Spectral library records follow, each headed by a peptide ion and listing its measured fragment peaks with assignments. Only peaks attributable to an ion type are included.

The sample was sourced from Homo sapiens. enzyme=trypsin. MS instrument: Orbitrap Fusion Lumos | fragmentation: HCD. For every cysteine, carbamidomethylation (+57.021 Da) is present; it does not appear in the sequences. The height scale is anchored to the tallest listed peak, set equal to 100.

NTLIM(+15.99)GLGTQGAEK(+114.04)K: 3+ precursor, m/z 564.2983
147.113	25 (y1)
188.103	24 (a2)
199.070	40 (b2-NH3)
216.098	38 (b2)
389.253	37 (y2)
558.298	32 (prec-H2O^3)
625.324	29 (y11^2)
628.306	28 (b6-H2O)
646.352	100 (y5)
681.867	33 (y12^2)
757.396	31 (y6-NH3)
914.457	24 (y8-H2O)
932.480	44 (y8)
1102.581	33 (y10)
Probability: 0.85
Other contenders: NTLIM(+15.99)GLGTQGAEKK(+114.04) - 0.15

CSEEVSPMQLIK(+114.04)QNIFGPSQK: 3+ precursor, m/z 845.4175
220.075	30 (a2)
230.059	11 (b2-H2O)
248.070	43 (b2)
259.091	17 (internal EE)
357.159	28 (internal PMQ)
359.102	33 (b3-H2O)
377.114	36 (b3)
444.195	18 (internal SPMQ)
459.256	35 (y4)
470.246	15 (internal PMQL)
478.165	7 (a4)
488.147	10 (b4-H2O)
506.156	52 (b4)
516.279	66 (y5)
577.232	11 (a5)
583.332	9 (internal PMQLI)
605.225	20 (b5)
630.841	28 (y10^2)
663.349	80 (y6)
674.237	10 (b6-H2O)
687.374	11 (y11^2)
692.258	18 (b6)
776.431	23 (y7)
873.449	8 (y8-NH3)
890.473	47 (y8)
913.491	16 (y15-NH3^2)
922.001	58 (y15^2)
957.005	8 (y16-NH3^2)
965.517	64 (y16^2)
1001.509	20 (y9-NH3)
1015.051	24 (y17^2)
1018.536	57 (y9)
1048.405	10 (b9)
1071.064	8 (y18-NH3^2)
1079.557	12 (y18^2)
1144.089	8 (y19^2)
1161.506	16 (b10)
1243.647	14 (y10-NH3)
1260.670	100 (y10)
1373.750	50 (y11)
1486.832	26 (y12)
Probability: 0.99

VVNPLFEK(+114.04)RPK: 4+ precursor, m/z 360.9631
129.102	22 (y1-H2O)
130.086	8 (y1-NH3)
147.113	16 (y1)
171.149	46 (a2)
183.148	18 (internal PL-CO)
199.144	66 (b2)
211.145	9 (internal PL)
212.103	12 (internal NP)
214.118	15 (internal VN)
226.155	7 (y2-H2O)
244.165	21 (y2)
249.123	48 (internal FE-CO)
277.118	9 (internal FE)
311.172	17 (internal VNP)
313.187	100 (b3)
321.706	11 (y4^2)
377.222	18 (y5-H2O^2)
386.225	16 (y5^2)
399.245	10 (internal K(+114.04)R)
400.268	17 (y3)
410.241	24 (b4)
459.762	87 (y6^2)
625.383	10 (y4-NH3)
642.406	54 (y4)
753.439	11 (y5-H2O)
754.425	10 (y5-NH3)
771.449	41 (y5)
918.515	14 (y6)
1031.591	8 (y7)
Probability: 0.99

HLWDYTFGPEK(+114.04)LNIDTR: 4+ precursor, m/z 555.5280
223.155	13 (a2)
227.103	12 (internal PE)
228.136	10 (internal LN)
251.150	39 (b2)
276.167	100 (y2)
391.194	39 (y3)
504.284	15 (y4)
552.257	51 (b4)
591.802	14 (y9-NH3^2)
600.323	42 (y9^2)
618.317	41 (y5)
628.830	25 (y10^2)
687.324	22 (a5)
702.374	24 (y11^2)
715.323	51 (b5)
731.405	41 (y6)
798.357	52 (b6-H2O)
816.373	17 (b6)
Probability: 0.99